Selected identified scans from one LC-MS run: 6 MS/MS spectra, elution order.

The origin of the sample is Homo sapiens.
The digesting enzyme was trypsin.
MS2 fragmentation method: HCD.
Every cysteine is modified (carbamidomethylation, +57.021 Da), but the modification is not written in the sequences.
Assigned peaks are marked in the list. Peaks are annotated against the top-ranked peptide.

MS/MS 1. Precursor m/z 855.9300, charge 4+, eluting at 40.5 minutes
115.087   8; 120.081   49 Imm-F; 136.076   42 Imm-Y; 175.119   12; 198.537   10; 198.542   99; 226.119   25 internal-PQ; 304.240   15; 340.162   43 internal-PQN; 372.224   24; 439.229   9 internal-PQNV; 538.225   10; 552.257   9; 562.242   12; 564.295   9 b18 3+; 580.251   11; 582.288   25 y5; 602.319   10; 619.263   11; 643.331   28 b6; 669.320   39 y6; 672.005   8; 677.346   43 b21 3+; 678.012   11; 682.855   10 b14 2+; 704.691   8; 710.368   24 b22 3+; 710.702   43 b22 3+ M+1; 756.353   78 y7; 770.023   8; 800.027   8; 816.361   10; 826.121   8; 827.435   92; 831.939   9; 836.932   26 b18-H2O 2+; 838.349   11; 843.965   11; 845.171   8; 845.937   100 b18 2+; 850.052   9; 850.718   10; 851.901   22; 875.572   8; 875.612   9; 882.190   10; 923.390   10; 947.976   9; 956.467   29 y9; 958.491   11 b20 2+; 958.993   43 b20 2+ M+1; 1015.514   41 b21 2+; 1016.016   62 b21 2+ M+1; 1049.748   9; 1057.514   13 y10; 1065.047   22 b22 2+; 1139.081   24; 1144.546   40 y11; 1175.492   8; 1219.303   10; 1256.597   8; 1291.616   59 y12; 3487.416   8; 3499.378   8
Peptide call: LPHSAHPSGKPPSAPASAPQNVFSTTVSSGYNTK with an M+1 precursor 85% / another sequence or form 15%
Explained intensity: 61%
Bond coverage: 12 of 33
Order taken from the database: L1-H6, P7-A14, P15-A18, P19-Q20, T26-V27, G30-K34

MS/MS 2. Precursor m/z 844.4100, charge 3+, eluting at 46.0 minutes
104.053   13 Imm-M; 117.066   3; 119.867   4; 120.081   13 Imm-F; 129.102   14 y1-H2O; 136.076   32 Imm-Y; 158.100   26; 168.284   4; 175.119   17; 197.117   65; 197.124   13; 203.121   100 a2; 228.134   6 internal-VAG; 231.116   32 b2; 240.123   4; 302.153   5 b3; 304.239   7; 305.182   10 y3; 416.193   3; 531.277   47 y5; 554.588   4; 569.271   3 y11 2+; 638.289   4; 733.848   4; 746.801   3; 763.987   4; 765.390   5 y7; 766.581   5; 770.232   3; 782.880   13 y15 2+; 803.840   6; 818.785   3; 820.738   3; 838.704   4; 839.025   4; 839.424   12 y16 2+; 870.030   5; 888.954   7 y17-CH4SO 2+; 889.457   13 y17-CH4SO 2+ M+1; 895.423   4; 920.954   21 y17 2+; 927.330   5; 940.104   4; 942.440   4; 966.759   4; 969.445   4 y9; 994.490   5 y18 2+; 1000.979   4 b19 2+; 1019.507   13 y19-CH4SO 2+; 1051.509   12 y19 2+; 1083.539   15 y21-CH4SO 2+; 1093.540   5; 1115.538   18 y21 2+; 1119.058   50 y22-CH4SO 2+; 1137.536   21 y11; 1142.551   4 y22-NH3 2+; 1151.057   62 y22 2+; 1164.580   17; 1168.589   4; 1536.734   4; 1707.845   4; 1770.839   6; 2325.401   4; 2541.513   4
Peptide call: MVAGANFYIVGRDPAGM(ox)PHPETGK 99%
Precursor mass error: -0.6 ppm
Explained intensity: 67%
Bond coverage: 12 of 23
Order taken from the database: M1-V2, G4-A5, V10-D13, P14-A15, G16-M17, P18-H19, P20-E21, T22-K24

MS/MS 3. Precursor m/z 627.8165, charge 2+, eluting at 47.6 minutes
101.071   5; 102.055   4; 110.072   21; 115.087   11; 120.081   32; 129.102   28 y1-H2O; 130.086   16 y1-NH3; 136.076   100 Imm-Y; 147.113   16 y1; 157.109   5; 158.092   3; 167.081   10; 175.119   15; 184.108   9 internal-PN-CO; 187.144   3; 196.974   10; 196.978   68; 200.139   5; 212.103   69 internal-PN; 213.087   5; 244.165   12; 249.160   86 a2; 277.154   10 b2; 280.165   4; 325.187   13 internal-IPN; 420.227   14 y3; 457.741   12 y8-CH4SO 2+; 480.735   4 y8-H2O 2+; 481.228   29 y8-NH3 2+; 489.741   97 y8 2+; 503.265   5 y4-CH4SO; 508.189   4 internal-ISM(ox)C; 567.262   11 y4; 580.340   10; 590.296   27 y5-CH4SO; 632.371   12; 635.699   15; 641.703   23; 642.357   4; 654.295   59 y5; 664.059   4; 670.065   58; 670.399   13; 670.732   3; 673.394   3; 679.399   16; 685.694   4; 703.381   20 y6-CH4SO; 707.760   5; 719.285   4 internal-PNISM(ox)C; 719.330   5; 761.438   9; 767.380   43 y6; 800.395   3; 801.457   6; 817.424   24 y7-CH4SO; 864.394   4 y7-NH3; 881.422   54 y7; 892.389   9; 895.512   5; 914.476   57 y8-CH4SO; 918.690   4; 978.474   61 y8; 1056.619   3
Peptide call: YIPNISM(ox)CLK 99%
Precursor mass error: +2.9 ppm
Explained intensity: 67%
Bond coverage: 7 of 9
Order taken from the database: Y1-I2, C8-L9

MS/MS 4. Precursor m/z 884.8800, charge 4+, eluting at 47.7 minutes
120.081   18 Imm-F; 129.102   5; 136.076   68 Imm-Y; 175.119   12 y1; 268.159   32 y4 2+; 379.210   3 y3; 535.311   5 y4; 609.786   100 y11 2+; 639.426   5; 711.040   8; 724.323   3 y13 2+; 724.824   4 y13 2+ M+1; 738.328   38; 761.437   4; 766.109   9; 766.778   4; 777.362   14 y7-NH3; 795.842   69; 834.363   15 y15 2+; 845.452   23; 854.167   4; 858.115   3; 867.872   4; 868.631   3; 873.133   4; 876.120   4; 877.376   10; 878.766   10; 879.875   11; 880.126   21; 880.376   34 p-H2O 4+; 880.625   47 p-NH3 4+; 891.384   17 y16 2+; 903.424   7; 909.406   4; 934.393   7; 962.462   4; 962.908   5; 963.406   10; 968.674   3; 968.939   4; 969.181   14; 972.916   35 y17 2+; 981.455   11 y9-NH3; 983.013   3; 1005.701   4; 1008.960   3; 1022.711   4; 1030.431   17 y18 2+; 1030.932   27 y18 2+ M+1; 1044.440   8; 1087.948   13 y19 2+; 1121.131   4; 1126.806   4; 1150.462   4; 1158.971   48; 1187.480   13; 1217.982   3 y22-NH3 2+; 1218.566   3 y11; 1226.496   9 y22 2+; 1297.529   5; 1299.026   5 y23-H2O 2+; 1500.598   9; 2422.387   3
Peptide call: M(ox)RRGAYGGGYGGYDDYNGYNDGYGFGSDRFGR 90%
Precursor mass error: +7.0 ppm
Explained intensity: 55%
Bond coverage: 11 of 31
Order taken from the database: M1-Y10, G11-Y13, G18-Y19, N20-D21, G22-D28, F30-G31

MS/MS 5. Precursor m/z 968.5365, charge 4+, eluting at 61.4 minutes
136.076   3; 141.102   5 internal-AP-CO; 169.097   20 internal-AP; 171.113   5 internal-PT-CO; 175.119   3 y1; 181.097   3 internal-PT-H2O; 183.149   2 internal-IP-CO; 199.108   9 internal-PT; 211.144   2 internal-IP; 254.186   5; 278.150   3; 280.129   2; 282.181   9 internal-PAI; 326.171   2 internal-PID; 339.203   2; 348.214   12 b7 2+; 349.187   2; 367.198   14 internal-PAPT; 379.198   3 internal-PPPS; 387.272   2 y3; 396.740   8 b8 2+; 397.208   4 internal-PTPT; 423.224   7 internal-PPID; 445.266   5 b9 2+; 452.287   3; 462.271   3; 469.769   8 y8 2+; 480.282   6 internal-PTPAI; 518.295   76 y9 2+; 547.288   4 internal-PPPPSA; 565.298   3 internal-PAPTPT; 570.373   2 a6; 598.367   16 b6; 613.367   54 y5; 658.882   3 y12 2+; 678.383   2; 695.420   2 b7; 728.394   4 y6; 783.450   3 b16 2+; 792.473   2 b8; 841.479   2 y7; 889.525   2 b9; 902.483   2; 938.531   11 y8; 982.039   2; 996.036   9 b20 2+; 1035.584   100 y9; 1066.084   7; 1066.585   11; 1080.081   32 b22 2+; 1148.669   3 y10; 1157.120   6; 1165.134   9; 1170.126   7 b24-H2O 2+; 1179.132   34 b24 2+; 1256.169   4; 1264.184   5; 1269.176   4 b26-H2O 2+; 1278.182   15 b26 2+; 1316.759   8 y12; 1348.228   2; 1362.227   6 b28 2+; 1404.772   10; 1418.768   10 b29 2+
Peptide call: IRLSGAPPPPPSAPARPCPAPAPTPTPAIPPIDPEVLR 90%
Precursor mass error: +4.9 ppm
Explained intensity: 87%
Bond coverage: 17 of 37
Order taken from the database: I1-A6, P10-R16, P17-A20, P21-A22, P23-T24, P25-T26, P27-A28, P34-E35, V36-L37

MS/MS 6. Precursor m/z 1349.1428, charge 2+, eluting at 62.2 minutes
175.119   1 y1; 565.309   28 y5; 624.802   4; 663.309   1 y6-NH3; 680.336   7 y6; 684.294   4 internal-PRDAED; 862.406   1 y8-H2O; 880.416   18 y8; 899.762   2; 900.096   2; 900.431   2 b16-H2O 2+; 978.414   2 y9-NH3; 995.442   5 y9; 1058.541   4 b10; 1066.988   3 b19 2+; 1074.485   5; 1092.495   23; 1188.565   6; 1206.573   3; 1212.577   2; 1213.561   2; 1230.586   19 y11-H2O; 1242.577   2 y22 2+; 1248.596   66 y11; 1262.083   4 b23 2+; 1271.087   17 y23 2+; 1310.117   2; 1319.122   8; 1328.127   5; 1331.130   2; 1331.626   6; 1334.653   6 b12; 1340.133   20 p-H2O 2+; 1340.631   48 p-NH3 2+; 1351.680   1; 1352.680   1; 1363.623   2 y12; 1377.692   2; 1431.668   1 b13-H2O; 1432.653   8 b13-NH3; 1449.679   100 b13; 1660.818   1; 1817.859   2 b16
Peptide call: RGGPPFAFVEFEDPRDAEDAVYGR 90%
Precursor mass error: +3.4 ppm
Explained intensity: 83%
Bond coverage: 10 of 23
Order taken from the database: G3-E10, F11-E12, P14-R15, A17-E18, A20-G23